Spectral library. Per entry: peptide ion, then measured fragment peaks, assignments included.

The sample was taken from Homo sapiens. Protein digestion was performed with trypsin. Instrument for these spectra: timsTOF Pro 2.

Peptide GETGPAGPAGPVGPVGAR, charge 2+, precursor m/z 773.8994
m/z 495.217; intensity 14; ion b6-H2O+
m/z 513.230; intensity 28; ion b6+
m/z 542.252; intensity 17; ion a7+
m/z 552.239; intensity 18; ion b7-H2O+
m/z 553.275; intensity 28
m/z 556.318; intensity 101; ion y6+
m/z 570.246; intensity 70; ion b7+
m/z 602.333; intensity 20
m/z 630.845; intensity 18
m/z 660.309; intensity 15
m/z 673.341; intensity 13
m/z 681.372; intensity 16
m/z 711.372; intensity 20
m/z 720.329; intensity 17; ion b9-H2O+
m/z 738.334; intensity 26; ion b9+
m/z 752.438; intensity 79; ion y8+
m/z 755.376; intensity 28
m/z 795.356; intensity 25; ion b10+
m/z 809.460; intensity 101; ion y9+
m/z 880.500; intensity 15; ion y10+
m/z 937.406; intensity 13
m/z 963.482; intensity 16; ion a12+
m/z 977.549; intensity 252; ion y11+
m/z 991.487; intensity 43; ion b12+
m/z 1034.573; intensity 180; ion y12+
m/z 1053.499; intensity 28
m/z 1105.587; intensity 41
m/z 1144.514; intensity 14
m/z 1202.644; intensity 155; ion y14+
m/z 1259.693; intensity 164; ion y15+
m/z 1289.541; intensity 16
m/z 1329.673; intensity 29
m/z 1360.734; intensity 103; ion y16+
m/z 1363.614; intensity 36
m/z 1441.690; intensity 62
m/z 1480.740; intensity 97
m/z 1517.753; intensity 22
m/z 1518.756; intensity 32
m/z 1528.785; intensity 53
m/z 1546.762; intensity 999
Conf.: 0.99

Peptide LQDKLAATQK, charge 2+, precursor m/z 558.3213
m/z 229.134; intensity 53
m/z 257.161; intensity 71; ion y2-H2O+
m/z 428.259; intensity 46
m/z 483.271; intensity 118
m/z 493.771; intensity 68
m/z 507.264; intensity 71
m/z 510.321; intensity 50
m/z 518.294; intensity 250; ion y5+
m/z 523.281; intensity 65
m/z 540.782; intensity 92
m/z 549.806; intensity 44; ion prec-NH3++
m/z 550.297; intensity 76
m/z 580.374; intensity 68
m/z 598.352; intensity 67; ion b5+
m/z 609.331; intensity 78
m/z 631.373; intensity 130; ion y6+
m/z 653.368; intensity 57
m/z 669.410; intensity 55
m/z 670.392; intensity 110
m/z 674.352; intensity 43
m/z 710.390; intensity 41
m/z 728.385; intensity 78
m/z 740.419; intensity 125; ion b7+
m/z 742.455; intensity 41; ion y7-NH3+
m/z 759.471; intensity 177; ion y7+
m/z 820.407; intensity 49
m/z 823.467; intensity 56; ion b8-H2O+
m/z 839.467; intensity 54
m/z 840.381; intensity 40
m/z 842.473; intensity 83
m/z 857.473; intensity 60; ion y8-NH3+
m/z 874.486; intensity 434; ion y8+
m/z 951.511; intensity 43; ion b9-H2O+
m/z 968.513; intensity 69
m/z 970.533; intensity 62
m/z 986.543; intensity 95
m/z 1002.548; intensity 70; ion y9+
m/z 1005.563; intensity 47
m/z 1013.574; intensity 106
m/z 1115.637; intensity 999; ion prec+
Conf.: 0.99